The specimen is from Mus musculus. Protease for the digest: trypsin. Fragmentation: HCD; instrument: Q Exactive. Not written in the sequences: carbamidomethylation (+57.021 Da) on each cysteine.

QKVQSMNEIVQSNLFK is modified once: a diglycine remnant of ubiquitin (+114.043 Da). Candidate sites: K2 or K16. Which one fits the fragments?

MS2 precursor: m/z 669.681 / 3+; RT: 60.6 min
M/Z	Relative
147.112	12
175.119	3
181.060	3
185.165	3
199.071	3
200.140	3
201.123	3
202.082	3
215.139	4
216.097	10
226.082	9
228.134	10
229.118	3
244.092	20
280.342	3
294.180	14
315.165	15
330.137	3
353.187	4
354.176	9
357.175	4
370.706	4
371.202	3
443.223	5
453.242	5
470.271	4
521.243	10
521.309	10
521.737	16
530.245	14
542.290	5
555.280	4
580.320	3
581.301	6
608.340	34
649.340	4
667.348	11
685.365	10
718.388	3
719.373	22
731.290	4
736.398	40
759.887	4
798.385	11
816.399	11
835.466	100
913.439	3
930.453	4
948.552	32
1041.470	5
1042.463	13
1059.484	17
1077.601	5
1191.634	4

For y5 at 608.340, y6 at 736.398 and y7 at 835.466, K2 gives a match and placement on K16 gives none. Localized to K2: QK(+114.04)VQSMNEIVQSNLFK.

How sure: 0.99
Labelled peaks: 147.112 -> y1 | 200.140 -> internal VQ-CO | 202.082 -> internal SN | 216.097 -> internal QS | 226.082 -> internal NE-H2O | 228.134 -> internal VQ | 244.092 -> internal NE | 294.180 -> y2 | 315.165 -> internal VQS | 353.187 -> b2-H2O | 354.176 -> b2-NH3 | 357.175 -> internal NEI | 371.202 -> b2 | 443.223 -> internal QSNL | 453.242 -> b3-NH3 | 470.271 -> b3 | 521.243 -> b8-H2O 2+ | 521.309 -> y4 | 521.737 -> b8-NH3 2+ | 530.245 -> b8 2+ | 580.320 -> b4-H2O | 581.301 -> b4-NH3 | 608.340 -> y5 | 667.348 -> b5-H2O | 685.365 -> b5 | 718.388 -> y6-H2O | 719.373 -> y6-NH3 | 736.398 -> y6 | 798.385 -> b6-H2O | 816.399 -> b6 | 835.466 -> y7 | 930.453 -> b7 | 948.552 -> y8 | 1041.470 -> b8-H2O | 1042.463 -> b8-NH3 | 1059.484 -> b8 | 1077.601 -> y9 | 1191.634 -> y10